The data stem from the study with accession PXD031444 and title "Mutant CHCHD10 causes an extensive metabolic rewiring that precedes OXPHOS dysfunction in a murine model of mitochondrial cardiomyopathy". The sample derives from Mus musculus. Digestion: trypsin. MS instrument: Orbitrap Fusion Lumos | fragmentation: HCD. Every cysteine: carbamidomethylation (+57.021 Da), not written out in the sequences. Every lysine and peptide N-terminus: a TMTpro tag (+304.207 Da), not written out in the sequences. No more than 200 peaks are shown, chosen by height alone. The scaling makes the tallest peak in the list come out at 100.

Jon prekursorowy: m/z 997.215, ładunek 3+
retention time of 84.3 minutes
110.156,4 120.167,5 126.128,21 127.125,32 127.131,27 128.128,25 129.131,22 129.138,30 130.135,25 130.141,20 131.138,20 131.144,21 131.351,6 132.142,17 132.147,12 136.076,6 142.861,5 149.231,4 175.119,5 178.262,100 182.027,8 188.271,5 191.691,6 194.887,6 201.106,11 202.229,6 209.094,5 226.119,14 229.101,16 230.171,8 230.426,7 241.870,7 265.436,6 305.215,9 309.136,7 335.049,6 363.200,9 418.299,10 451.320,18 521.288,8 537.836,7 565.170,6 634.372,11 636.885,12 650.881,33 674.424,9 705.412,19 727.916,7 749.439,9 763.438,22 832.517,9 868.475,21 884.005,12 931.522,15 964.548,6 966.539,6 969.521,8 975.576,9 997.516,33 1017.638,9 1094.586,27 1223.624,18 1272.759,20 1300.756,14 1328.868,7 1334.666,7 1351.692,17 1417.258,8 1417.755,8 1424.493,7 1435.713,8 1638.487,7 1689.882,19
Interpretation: RITTIQGPEPGALQEYEQVLVSTR
Posterior probability: 0.98
Share of listed intensity explained: 55%; Backbone bonds with an ion: 12 of 23; Protein: Ankyrin-1 (Ank1, Q02357); Position in protein: 1724-1747; Residues whose order the peaks leave open: R1-Q6, P8-E9, P10-G11, E17-Q18, V19-V21, S22-T23
Assignments: {"175.12": "y1", "363.20": "y3", "674.42": "y6", "931.52": "y8", "1094.59": "y9", "1223.62": "y10", "1351.69": "y11", "1689.88": "y15", "1017.64": "b6", "537.84": "b7^2", "1300.76": "b9", "650.88": "b9^2", "727.92": "b11^2", "763.44": "b12^2", "884.01": "b14^2", "1334.67": "y11-17", "1272.76": "a9", "226.12": "int PGA", "136.08": "Imm-Y", "305.22": "whole tag", "126.13": "reporter", "127.13": "reporter", "127.13": "reporter", "128.13": "reporter", "129.13": "reporter", "129.14": "reporter", "130.14": "reporter", "130.14": "reporter", "131.14": "reporter", "131.14": "reporter", "132.14": "reporter", "132.15": "reporter"}